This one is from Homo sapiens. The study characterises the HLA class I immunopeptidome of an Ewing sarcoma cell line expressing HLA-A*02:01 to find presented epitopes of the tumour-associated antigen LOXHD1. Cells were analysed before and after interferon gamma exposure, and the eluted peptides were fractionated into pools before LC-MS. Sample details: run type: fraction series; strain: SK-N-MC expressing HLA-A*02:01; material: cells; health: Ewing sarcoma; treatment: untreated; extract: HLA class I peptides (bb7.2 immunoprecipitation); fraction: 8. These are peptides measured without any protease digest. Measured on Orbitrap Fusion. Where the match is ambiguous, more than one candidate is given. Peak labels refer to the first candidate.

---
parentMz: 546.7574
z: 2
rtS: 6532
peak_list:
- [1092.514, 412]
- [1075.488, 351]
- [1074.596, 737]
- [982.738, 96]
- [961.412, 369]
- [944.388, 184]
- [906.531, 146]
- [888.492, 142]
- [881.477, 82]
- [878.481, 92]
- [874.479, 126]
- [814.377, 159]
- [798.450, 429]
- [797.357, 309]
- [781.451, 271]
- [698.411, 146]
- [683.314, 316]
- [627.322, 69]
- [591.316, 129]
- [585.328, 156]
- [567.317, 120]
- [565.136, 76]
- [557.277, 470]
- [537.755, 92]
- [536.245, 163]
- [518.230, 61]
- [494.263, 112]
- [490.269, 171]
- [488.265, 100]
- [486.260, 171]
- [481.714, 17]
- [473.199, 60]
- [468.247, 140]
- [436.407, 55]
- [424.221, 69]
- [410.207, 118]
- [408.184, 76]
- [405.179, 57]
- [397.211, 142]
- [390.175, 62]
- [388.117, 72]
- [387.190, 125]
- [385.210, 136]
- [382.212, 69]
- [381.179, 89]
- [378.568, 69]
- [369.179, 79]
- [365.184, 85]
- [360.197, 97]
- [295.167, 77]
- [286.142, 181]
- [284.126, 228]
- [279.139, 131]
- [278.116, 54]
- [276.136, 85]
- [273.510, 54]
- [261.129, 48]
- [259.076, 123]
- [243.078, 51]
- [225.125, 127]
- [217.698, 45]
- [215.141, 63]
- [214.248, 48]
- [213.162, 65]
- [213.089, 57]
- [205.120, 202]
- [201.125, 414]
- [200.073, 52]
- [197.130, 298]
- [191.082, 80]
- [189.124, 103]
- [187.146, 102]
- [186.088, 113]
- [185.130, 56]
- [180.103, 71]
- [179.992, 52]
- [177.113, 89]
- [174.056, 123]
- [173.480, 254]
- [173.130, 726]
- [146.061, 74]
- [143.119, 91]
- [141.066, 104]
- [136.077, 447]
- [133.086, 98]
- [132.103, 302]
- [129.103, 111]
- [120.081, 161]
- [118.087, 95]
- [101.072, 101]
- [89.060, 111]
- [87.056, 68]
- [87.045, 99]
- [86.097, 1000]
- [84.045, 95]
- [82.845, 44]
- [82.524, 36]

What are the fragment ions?
y1 (132.103); y2 (279.139); y3 (408.184); y4 (536.245); y5 (683.314); y6 (797.357); b2 (225.125); b4 (410.207); b5 (557.277); b7 (814.377); b8 (961.412); y2-CH4SO (215.141); y2-H2O (261.129); y3-H2O (390.175); y4-H2O (518.230); b8-NH3 (944.388); a1 (84.045); a2 (197.130); a4 (382.212); p-H2O²⁺ (537.755); p (1092.514); int. FQE (405.179); imm(L/I) (86.097); imm(N) (87.056); imm(Q) (101.072); imm(F) (120.081)

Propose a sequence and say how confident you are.
(-17.03)-QLANFQEM(+15.99)L
ID confidence: firm, 99%

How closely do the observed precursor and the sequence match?
Calc. m/z 546.7551, error +4.1 ppm.

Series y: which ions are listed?
y1, y2, y3, y4, y5 and y6.

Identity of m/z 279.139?
The peak at m/z 279.139 is the ion y2, which here means the last 2 residues (ML), charge 1+.

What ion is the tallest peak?
That's imm(L/I) at m/z 86.097, in other words the immonium ion of leucine or isoleucine.